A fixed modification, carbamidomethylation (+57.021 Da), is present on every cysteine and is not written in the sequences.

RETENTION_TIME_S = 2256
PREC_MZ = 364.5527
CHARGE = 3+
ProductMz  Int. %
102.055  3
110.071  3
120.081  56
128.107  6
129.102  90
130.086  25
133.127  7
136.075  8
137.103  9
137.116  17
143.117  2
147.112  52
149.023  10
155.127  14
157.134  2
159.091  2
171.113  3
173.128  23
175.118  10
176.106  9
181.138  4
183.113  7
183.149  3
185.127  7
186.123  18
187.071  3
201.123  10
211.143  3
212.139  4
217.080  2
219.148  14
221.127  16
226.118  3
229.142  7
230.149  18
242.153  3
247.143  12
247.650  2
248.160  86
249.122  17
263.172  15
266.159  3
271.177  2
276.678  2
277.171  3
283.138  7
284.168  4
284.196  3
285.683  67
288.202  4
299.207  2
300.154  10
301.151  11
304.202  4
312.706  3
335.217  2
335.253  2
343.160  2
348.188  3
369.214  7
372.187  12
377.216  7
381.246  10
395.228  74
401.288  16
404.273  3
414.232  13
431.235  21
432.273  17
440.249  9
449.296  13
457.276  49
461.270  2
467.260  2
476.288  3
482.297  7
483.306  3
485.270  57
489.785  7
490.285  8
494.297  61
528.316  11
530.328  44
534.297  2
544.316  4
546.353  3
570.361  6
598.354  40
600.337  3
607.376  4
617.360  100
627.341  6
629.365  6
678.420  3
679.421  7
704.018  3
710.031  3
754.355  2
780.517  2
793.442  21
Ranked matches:
  LGKDAIVFTK (95%)
Molecular formula: C51H86N12O14; Calculated mass: 1090.6386 Da; Precursor neutral mass: 1090.636 Da; Residues whose order the peaks leave open: none
Labelled peaks: 147.112 is y1; 248.160 is y2; 395.228 is y3; 494.297 is y4; 247.650 is y4++; 607.376 is y5; 678.420 is y6; 793.442 is y7; 461.270 is y8++; 489.785 is y9++; 171.113 is b2; 299.207 is b3; 414.232 is b4; 485.270 is b5; 598.354 is b6; 129.102 is y1-H2O; 130.086 is y1-NH3; 230.149 is y2-H2O; 377.216 is y3-H2O; 476.288 is y4-H2O; 467.260 is b5-H2O; 679.421 is b7-H2O; 143.117 is a2; 457.276 is a5; 570.361 is a6; 284.196 is internal AIV; 300.154 is internal DAI; 301.151 is internal GKD; 348.188 is internal VFT; 372.187 is internal GKDA; 120.081 is imm. F; 490.285 is y9++ isotope

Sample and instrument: Origin (species): Homo sapiens. Conditions of this sample: extract: whole proteome; method: triplex SILAC (light/medium/heavy), basic reversed-phase fractionation, Q Exactive; silac mix: light lenalidomide 1 uM, medium lenalidomide 10 uM, heavy DMSO; fraction: 06. The peptides come from proteins digested with trypsin. Precursors were fragmented using HCD.